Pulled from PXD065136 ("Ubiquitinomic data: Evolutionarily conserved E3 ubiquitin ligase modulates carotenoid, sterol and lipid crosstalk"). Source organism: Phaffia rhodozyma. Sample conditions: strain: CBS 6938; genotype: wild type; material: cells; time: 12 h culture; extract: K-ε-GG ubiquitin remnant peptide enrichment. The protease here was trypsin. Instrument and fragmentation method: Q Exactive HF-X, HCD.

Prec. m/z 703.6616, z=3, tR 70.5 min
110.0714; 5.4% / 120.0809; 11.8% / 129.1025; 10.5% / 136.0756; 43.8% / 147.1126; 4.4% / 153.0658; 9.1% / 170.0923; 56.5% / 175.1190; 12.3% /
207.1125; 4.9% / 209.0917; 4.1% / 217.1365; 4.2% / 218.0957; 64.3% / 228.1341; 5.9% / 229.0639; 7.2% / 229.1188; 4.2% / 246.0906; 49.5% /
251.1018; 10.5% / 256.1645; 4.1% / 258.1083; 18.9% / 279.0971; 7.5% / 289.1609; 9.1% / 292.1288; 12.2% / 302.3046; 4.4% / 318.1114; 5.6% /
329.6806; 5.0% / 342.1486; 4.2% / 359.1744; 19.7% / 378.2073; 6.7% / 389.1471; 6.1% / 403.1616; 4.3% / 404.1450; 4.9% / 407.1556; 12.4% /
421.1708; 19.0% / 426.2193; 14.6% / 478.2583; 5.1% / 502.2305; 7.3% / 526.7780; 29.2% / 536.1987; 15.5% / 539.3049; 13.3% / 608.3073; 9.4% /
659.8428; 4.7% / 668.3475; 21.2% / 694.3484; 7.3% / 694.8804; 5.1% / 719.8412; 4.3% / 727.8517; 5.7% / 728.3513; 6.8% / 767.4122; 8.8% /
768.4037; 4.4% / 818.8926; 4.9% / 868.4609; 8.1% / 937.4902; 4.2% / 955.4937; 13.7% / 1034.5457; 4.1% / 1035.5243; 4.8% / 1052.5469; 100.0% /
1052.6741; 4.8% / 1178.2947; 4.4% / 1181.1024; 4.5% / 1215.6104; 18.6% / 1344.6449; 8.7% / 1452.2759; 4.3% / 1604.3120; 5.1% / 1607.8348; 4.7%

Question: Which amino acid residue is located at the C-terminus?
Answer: Arginine (R).

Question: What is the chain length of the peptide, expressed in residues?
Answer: 17 residues in total.

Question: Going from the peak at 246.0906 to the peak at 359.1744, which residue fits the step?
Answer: The gap is 113.0838, which matches leucine or isoleucine (L/I), residue mass 113.0841.

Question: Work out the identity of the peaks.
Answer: imm H at 110.0714, imm Y at 136.0756, y1 at 175.1190, a2 at 218.0957, b2-NH3 at 229.0639, internal-ID at 229.1188, b2 at 246.0906, internal-DY-CO at 251.1018, internal-QE at 258.1083, internal-DY at 279.0971, y2 at 289.1609, internal-YQ at 292.1288, b3-NH3 at 342.1486, b3 at 359.1744, internal-YQE-H2O at 403.1616, internal-DYQ at 407.1556, internal-YQE at 421.1708, y3 at 426.2193, y9++ at 526.7780, internal-DYQE at 536.1987, y4 at 539.3049, y10++ at 608.3073, y5 at 668.3475, y12-H2O++ at 727.8517, y12-NH3++ at 728.3513, y6 at 767.4122, y7 at 868.4609, y8-H2O at 937.4902, y8 at 955.4937, y9-H2O at 1034.5457, y9-NH3 at 1035.5243, y9 at 1052.5469, y10 at 1215.6104, y11 at 1344.6449

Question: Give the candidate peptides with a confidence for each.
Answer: NMIDYQEYPSTVELHNR
Reliability: almost certain

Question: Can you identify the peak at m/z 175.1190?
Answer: mz=175.1190; ion=y1; description=the last residue (R), charge 1+

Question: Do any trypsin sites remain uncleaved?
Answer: The peptide contains none.